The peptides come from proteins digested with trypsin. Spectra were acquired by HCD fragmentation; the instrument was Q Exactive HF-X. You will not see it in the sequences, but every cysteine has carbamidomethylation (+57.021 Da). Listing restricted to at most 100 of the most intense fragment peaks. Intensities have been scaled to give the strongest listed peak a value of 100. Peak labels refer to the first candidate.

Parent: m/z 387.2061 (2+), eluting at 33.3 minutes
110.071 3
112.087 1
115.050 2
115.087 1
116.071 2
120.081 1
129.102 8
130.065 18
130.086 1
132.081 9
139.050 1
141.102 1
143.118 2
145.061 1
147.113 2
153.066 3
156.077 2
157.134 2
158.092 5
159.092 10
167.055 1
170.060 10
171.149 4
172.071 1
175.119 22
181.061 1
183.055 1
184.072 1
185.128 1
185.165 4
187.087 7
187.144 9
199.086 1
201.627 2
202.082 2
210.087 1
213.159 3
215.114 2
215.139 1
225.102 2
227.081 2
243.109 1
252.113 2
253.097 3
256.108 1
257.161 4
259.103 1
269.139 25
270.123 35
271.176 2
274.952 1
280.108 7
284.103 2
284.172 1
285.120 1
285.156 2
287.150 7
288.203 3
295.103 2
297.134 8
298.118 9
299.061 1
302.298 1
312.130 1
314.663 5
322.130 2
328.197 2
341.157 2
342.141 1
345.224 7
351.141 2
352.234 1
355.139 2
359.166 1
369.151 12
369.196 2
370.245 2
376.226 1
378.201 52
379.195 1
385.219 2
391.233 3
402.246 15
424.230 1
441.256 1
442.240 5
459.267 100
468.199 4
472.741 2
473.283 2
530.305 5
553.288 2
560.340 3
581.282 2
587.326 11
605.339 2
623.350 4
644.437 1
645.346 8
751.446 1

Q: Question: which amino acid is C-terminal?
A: Arginine, i.e. R.

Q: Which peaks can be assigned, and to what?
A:
- 175.119: y1
- 288.203: y2
- 345.224: y3
- 402.246: y4
- 201.627: y4^2
- 459.267: y5
- 645.346: y6
- 158.092: y1-17
- 271.176: y2-17
- 328.197: y3-17
- 385.219: y4-17
- 442.240: y5-17
- 314.663: y6-17^2
- 297.134: b2-18
- 298.118: b2-17
- 355.139: b3-17
- 468.199: b5-18
- 581.282: b6-18
- 287.150: a2
- 378.201: p-18^2
- 115.050: internal GG
- 172.071: internal GGG
- 285.156: internal GGGL
- 112.087: imm R-17
- 159.092: imm W

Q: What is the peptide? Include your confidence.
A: QWGGGLR (secure, 99%)